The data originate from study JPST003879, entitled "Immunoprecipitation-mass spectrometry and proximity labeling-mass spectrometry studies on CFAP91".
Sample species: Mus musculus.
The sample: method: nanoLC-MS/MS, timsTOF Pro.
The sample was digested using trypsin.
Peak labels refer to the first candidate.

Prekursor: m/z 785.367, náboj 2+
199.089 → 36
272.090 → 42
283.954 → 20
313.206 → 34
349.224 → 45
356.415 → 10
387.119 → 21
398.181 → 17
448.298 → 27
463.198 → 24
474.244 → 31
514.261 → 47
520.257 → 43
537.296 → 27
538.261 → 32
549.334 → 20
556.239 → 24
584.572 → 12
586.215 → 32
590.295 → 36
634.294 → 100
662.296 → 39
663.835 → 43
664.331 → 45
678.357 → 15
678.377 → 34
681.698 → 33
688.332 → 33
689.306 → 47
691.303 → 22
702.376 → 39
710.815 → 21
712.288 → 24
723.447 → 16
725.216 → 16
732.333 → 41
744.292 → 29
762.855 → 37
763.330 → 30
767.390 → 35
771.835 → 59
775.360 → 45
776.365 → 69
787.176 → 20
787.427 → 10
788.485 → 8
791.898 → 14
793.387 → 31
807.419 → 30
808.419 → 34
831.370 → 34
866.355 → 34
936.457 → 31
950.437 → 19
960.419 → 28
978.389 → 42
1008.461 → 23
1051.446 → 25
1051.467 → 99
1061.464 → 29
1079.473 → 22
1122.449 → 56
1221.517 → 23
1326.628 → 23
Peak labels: y5 = 549.33 | y6 +E = 678.36 | y7 +E = 807.42 | y8 +E = 936.46 | y9 +D = 1051.47 | y10++ +K = 590.30 | y11 +F = 1326.63 | y11++ = 663.84 | b5 = 634.29 | b6 +E = 763.33 | b9 +EET = 1122.45 | b10 +V = 1221.52 | precursor-H2O++ = 776.37 | y11++ M+1 = 664.33
Proposed peptide: [Carbamidomethyl]-GEFKDEEETVTTK 0.60 / GE[Carbamidomethyl]FKDEEETVTTK 0.10